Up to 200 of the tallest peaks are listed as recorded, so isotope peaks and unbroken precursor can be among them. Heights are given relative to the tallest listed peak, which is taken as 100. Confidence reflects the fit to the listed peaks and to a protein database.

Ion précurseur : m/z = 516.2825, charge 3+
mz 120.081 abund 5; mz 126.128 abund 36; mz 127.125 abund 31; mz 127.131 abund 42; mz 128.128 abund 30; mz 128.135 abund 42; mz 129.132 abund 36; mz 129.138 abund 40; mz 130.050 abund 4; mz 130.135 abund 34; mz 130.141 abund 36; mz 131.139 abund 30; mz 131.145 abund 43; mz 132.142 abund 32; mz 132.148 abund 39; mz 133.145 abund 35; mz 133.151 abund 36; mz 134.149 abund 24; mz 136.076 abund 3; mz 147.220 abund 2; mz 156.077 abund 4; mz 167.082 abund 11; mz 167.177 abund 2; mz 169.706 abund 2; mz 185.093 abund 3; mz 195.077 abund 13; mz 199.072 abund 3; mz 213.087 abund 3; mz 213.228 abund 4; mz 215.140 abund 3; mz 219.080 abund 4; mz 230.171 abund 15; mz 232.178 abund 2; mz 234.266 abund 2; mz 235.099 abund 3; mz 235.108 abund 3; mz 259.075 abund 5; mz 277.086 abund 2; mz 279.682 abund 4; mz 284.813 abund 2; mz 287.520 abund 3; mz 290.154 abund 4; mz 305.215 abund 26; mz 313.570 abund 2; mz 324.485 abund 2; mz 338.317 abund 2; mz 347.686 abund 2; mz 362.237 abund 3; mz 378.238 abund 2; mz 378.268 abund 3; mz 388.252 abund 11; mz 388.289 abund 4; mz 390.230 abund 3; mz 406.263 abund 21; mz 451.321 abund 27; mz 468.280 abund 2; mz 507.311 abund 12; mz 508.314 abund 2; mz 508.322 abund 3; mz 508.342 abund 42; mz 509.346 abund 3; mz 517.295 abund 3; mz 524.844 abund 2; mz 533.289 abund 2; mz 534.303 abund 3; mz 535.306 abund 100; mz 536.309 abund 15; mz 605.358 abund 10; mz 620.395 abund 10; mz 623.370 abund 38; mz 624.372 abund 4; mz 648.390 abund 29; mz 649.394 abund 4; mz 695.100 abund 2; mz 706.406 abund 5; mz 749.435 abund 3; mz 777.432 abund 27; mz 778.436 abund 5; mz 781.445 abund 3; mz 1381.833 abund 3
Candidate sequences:
1) [TMTpro]-TEIEM[Oxidation]DGK[TMTpro] 99%
Mods: a TMTpro tag on the N-terminus, oxidation on M5 and a TMTpro tag on K8 | Error: +3.3 ppm | Intensity explained: 86% | Source protein: Sodium/calcium exchanger 1 (Slc8a1, Q01728) | Protein's organism: Rattus norvegicus | Order not shown by the fragments: none
Peak labels: 126.128 -> tag reporter | 127.125 -> tag reporter | 127.131 -> tag reporter | 128.128 -> tag reporter | 128.135 -> tag reporter | 129.132 -> tag reporter | 129.138 -> tag reporter | 130.135 -> tag reporter | 130.141 -> tag reporter | 131.139 -> tag reporter | 131.145 -> tag reporter | 132.142 -> tag reporter | 132.148 -> tag reporter | 133.145 -> tag reporter | 133.151 -> tag reporter | 134.149 -> tag reporter | 259.075 -> EM[Oxidation]-18 internal | 277.086 -> EM[Oxidation] internal | 305.215 -> cleaved tag | 378.268 -> a1 | 406.263 -> b1 | 451.321 -> y1 | 507.311 -> a2 | 508.314 -> a2+i | 508.342 -> y2 | 509.346 -> y2+i | 535.306 -> b2 | 536.309 -> b2+i | 605.358 -> y3-18 | 620.395 -> a3 | 623.370 -> y3 | 624.372 -> y3+i | 648.390 -> b3 | 649.394 -> b3+i | 706.406 -> y4-64 | 749.435 -> a4 | 777.432 -> b4 | 778.436 -> b4+i

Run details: The sample originates from Rattus norvegicus. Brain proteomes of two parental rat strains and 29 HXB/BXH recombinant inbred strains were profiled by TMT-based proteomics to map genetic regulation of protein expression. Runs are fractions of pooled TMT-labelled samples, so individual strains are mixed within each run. Experimental condition: material: whole brain. Digestion: trypsin. Precursors were fragmented using HCD; instrument: Orbitrap Fusion.